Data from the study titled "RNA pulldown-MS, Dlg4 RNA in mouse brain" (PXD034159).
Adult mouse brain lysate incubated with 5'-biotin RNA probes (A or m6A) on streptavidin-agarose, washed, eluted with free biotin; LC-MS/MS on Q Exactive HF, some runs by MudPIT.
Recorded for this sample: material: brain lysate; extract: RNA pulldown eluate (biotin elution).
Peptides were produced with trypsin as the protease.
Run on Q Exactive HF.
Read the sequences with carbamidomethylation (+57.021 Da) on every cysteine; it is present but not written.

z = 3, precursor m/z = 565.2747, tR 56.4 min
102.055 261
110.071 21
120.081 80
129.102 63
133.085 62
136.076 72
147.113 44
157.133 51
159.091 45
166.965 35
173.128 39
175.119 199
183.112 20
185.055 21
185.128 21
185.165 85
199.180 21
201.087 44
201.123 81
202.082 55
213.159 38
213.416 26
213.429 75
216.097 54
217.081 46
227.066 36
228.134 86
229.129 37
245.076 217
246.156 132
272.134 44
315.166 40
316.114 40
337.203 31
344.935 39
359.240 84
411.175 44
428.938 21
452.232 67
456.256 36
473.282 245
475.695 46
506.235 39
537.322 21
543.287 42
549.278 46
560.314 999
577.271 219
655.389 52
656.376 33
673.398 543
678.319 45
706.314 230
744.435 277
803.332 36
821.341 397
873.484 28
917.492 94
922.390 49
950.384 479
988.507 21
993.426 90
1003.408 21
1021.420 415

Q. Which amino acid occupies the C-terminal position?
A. That is arginine (R).

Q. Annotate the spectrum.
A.
| m/z | ion |
|---|---|
| 560.314 | y5 |
| 673.398 | y6 |
| 950.384 | b8 |
| 1021.420 | b9 |
| 821.341 | b7 |
| 744.435 | y7 |
| 102.055 | immonium E |
| 473.282 | y4 |
| 706.314 | b6 |
| 577.271 | b5 |
| 245.076 | int ED |
| 175.119 | y1 |
| 246.156 | y2 |
| 993.426 | a9 |
| 228.134 | int NI |
| 359.240 | y3 |
| 201.123 | int LS |
| 120.081 | immonium F |
| 202.082 | int SN |
| 655.389 | y6-H2O |
| 157.133 | int AL-CO |
| 922.390 | a8 |
| 549.278 | a5 |
| 217.081 | int ED-CO |
| 475.695 | b8++ |
| 678.319 | a6 |
| 201.087 | int AE |
| 272.134 | b2 |
| 411.175 | b7++ |
| 543.287 | y5-NH3 |
| 315.166 | int LSN |
| 316.114 | int AED |
| 506.235 | b4 |
| 173.128 | int LS-CO |
| 229.129 | y2-NH3 |
| 803.332 | b7-H2O |
| 456.256 | y4-NH3 |
| 227.066 | int ED-H2O |
| 656.376 | y6-NH3 |
| 337.203 | y6++ |
| 873.484 | y8 |
| 185.128 | int AL |
| 1003.408 | b9-H2O |
| 988.507 | y9 |
| 183.112 | int LS-H2O |

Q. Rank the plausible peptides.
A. DRFSAEDEALSNIAR, probability 99%